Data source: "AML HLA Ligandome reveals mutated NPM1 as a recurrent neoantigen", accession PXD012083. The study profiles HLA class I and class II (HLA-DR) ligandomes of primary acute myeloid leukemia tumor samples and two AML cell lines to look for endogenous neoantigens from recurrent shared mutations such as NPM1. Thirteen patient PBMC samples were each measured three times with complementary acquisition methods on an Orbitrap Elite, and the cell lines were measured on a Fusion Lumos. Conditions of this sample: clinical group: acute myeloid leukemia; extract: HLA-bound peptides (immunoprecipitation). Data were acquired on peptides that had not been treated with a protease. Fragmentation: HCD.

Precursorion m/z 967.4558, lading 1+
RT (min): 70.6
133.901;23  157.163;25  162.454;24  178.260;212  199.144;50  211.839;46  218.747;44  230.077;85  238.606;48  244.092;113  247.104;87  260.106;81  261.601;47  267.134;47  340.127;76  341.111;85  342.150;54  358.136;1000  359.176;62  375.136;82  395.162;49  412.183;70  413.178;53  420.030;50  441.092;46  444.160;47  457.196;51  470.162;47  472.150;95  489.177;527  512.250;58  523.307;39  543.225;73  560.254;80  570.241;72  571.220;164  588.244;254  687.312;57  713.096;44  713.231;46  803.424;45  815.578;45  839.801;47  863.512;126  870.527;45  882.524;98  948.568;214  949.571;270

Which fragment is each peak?
230.077 b2+ +ND, 358.136 b3+ +Q, 489.177 b4+ +M, 588.244 b5+ +V, 687.312 b6+ +V, 472.150 b4-NH3+, 571.220 b5-NH3+, 560.254 a5+, 199.144 internal VV, 244.092 internal DQ, 260.106 internal QM, 359.176 internal QMV, 375.136 internal DQM

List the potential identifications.
NDQMVVVY
Certainty: high, 98%
Next best: none

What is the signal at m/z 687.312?
The peak at m/z 687.312 comes from b6+, that is, the first 6 residues (NDQMVV), charge 1+.

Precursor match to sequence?
Calculated m/z 967.4553 implies an error of +0.5 ppm.